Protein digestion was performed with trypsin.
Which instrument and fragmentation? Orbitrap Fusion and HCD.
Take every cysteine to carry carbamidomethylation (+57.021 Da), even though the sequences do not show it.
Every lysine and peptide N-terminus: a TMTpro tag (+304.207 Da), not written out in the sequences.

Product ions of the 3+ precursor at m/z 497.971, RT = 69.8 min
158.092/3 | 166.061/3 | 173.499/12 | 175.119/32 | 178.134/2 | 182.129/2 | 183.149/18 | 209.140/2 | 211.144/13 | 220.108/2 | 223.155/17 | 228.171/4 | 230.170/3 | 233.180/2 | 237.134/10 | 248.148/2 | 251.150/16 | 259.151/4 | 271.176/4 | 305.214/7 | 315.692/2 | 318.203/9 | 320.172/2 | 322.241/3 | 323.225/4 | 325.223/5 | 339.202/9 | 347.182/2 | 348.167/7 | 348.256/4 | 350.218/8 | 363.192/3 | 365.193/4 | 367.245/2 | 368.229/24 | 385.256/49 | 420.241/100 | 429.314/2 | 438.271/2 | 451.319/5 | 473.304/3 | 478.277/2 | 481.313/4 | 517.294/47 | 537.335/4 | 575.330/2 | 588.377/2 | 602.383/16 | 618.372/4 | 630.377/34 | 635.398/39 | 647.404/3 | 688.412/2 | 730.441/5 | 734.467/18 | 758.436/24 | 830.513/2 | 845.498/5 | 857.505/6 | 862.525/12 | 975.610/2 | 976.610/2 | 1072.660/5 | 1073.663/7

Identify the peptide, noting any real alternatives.
DPLQVHLPLR
How sure: almost certain, 99%

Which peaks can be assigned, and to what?
  158.09 y1-NH3
  175.12 y1
  183.15 PL-CO internal
  209.14 VH-CO internal
  211.14 PL internal
  223.16 HL-CO internal
  237.13 VH internal
  251.15 HL internal
  271.18 y2-NH3
  305.21 cleaved tag
  318.20 y5++
  339.20 PLQ internal
  350.22 VHL internal
  365.19 QVH internal
  367.25 y3-H2O
  368.23 y3-NH3
  385.26 y3
  420.24 b1
  438.27 PLQV internal
  478.28 LQVH internal
  481.31 y4-NH3
  517.29 b2
  575.33 PLQVH internal
  602.38 a3
  618.37 y5-NH3
  630.38 b3
  635.40 y5
  688.41 PLQVHL internal
  730.44 a4
  734.47 y6
  758.44 b4
  845.50 y7-NH3
  857.51 b5
  862.53 y7
  975.61 y8
  976.61 y8 iso1
  1072.66 y9

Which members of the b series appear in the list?
b1, b2, b3, b4 and b5.

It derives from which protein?
Calcium uniporter protein (Mcu, A6K3V1), residues 335 to 344.

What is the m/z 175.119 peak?
That peak, m/z 175.119, is y1: the last residue (R), charge 1+.